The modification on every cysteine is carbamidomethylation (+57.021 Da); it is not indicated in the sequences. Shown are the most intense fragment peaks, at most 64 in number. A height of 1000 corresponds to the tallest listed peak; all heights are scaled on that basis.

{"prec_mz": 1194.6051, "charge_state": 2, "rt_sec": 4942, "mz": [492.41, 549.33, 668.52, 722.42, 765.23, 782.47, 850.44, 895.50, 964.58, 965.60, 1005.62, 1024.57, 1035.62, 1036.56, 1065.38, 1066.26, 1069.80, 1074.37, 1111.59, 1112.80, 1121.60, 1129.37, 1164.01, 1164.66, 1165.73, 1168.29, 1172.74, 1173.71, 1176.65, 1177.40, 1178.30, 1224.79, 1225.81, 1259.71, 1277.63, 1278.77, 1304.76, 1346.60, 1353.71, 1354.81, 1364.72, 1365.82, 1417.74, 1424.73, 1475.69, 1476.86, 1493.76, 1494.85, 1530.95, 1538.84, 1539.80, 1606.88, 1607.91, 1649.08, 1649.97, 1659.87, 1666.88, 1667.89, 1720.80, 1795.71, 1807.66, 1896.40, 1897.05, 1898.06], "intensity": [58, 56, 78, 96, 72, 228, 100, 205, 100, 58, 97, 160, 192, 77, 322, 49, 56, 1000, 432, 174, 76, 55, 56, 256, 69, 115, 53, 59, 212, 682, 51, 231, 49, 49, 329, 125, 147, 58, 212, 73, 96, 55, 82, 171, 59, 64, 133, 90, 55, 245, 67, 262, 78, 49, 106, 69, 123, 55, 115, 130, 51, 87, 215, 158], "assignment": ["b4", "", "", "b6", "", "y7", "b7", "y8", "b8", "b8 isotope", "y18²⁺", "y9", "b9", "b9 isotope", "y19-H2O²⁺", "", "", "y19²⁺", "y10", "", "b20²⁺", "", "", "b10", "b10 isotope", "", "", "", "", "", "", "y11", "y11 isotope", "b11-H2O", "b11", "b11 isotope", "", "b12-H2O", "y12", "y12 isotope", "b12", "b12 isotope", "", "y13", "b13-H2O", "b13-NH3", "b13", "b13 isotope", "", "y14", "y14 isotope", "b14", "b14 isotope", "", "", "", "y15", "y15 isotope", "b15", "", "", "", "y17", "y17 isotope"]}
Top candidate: IQHLTEQNAELSEINSSFLSK
Reliability: confident
Modifications: none
Mass error: -0.5 ppm
Cleavages seen: 14 of 20
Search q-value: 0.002
Organism: Saccharomyces cerevisiae
Neutral mass: 2387.196 Da

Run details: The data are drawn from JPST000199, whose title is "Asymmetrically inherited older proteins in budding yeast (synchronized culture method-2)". Organism: Saccharomyces cerevisiae. The study seeks yeast proteins whose older copies are preferentially retained by mother cells at division, which may contribute to replicative aging. Virgin G1 cells were grown through one synchronized cycle while newly synthesized proteins were labelled with stable-isotope amino acids; mother and daughter cells were then separated and their proteomes analysed in three datasets, each fractionated. Digestion enzyme: trypsin. Acquisition was done on LTQ Orbitrap. Expect fragment mass errors of up to 0.5 m/z.